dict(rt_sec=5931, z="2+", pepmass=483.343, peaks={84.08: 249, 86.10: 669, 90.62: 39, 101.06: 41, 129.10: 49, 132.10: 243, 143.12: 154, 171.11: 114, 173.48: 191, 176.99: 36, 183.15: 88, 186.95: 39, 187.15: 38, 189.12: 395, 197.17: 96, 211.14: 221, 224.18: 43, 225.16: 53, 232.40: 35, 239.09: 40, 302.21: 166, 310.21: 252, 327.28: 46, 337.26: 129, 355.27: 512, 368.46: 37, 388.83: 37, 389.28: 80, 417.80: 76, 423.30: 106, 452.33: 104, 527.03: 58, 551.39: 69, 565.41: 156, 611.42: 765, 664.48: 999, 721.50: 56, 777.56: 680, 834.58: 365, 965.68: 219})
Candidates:
1) KLIPLVLGL, probability 99%
Monoisotopic mass: 964.6685 Da | Cleavages seen: 6 of 8 | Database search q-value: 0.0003 | Measured neutral mass: 964.671 Da | Order taken from the database: K1-I3
Fragment ions:
84.08	imm(K-NH3)
86.10	imm(L/I)
132.10	y1
171.11	y2-H2O
183.15	internal-IP-CO
189.12	y2
211.14	internal-IP
224.18	b2-H2O
225.16	b2-NH3
302.21	y3
310.21	internal-PLV
327.28	a3
337.26	b3-H2O
355.27	b3
389.28	b7 2+
417.80	b8 2+
423.30	internal-IPLV
452.33	b4
565.41	b5
611.42	y6
664.48	b6
777.56	b7
834.58	b8
965.68	p

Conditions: The sample derives from Homo sapiens. Sample conditions: run type: fraction series; strain: SK-N-MC expressing HLA-A*02:01; material: cells; health: Ewing sarcoma; treatment: untreated; extract: HLA class I peptides (bb7.2 immunoprecipitation); fraction: 7. The samples were not digested with a protease. Instrument | Orbitrap Fusion.